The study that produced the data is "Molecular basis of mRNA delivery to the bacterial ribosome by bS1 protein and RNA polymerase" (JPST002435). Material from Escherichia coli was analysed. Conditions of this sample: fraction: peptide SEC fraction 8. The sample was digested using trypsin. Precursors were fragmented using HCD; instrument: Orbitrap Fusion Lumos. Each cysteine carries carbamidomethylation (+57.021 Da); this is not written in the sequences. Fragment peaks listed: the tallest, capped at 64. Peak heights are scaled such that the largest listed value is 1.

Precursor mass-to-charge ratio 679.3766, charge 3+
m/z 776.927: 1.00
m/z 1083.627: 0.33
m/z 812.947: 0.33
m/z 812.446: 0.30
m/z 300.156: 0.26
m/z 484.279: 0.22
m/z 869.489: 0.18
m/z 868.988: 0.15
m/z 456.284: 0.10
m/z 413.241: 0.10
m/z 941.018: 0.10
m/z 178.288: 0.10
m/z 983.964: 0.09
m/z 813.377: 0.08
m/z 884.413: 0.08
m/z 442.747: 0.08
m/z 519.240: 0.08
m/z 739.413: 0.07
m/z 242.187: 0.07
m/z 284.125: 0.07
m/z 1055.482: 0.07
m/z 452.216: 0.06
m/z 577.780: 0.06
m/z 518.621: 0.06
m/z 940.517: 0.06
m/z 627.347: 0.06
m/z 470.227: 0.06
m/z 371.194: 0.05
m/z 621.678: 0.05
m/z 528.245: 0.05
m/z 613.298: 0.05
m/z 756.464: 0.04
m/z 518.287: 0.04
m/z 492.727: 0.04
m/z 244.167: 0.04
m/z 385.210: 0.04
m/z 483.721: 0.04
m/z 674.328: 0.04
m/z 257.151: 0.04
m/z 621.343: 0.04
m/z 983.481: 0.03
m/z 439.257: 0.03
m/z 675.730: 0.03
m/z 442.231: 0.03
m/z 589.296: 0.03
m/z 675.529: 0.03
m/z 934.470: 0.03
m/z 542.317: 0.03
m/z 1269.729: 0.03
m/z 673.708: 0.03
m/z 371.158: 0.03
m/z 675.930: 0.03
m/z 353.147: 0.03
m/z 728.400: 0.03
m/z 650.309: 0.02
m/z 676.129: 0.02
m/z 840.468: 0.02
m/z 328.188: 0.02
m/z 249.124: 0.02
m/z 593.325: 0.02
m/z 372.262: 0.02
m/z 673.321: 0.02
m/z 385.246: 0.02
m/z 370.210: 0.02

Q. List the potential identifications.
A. GVE(+14.02)LAPGESVPMVGVVEKPK, strong, 90%

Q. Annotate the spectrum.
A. 776.927: y15²⁺ | 1083.627: y10 | 812.947: y16²⁺ iso1 | 812.446: y16²⁺ | 300.156: b3 | 484.279: b5 | 869.489: y17²⁺ iso1 | 868.988: y17²⁺ | 456.284: a5 | 413.241: b4 | 941.018: y18²⁺ iso1 | 284.125: int PGE | 940.517: y18²⁺ | 627.347: y18³⁺ | 470.227: int PGESV | 756.464: y7 | 244.167: y2 | 385.210: int GVVE | 257.151: int E(+14.02)L | 542.317: y10²⁺ | 1269.729: y12 | 673.708: precursor-NH3³⁺ | 371.158: int PGES | 728.400: y14²⁺ | 328.188: int E(+14.02)LA | 372.262: y3 | 385.246: a4